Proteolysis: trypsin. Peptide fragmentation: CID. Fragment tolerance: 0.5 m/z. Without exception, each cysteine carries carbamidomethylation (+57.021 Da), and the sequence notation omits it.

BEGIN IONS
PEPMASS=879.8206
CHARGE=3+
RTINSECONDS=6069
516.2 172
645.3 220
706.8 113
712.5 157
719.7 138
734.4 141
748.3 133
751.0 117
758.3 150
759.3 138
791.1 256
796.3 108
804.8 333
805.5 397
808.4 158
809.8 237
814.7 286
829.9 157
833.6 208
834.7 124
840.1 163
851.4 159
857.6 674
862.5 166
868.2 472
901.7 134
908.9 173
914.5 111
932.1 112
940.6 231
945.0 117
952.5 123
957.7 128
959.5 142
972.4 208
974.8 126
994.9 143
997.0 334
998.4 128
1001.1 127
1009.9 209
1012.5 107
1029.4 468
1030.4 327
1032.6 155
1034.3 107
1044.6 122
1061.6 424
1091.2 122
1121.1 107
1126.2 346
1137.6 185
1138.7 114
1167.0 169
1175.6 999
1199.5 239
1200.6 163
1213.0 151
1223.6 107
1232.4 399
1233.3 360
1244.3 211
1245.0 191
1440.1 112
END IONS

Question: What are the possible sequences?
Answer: LQQHGIPVFIFSAGIGDVLEEVIR [high]

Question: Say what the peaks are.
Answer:
- 516.2: y4
- 645.3: y5
- 748.3: b14^2
- 758.3: y6
- 804.8: b15^2
- 809.8: y15^2
- 833.6: b16^2
- 857.6: y7
- 940.6: b18^2
- 972.4: y8
- 997.0: b19^2
- 1012.5: y9-NH3
- 1029.4: y9
- 1030.4: y9 isotope
- 1061.6: b20^2
- 1126.2: b21^2
- 1175.6: b22^2
- 1199.5: y11
- 1200.6: y11 isotope
- 1232.4: b23^2

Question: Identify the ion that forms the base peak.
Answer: Peak m/z 1175.6 -> b22^2: the first 22 residues (LQQHGIPVFIFSAGIGDVLEEV), charge 2+.

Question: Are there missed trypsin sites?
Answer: No missed cleavages.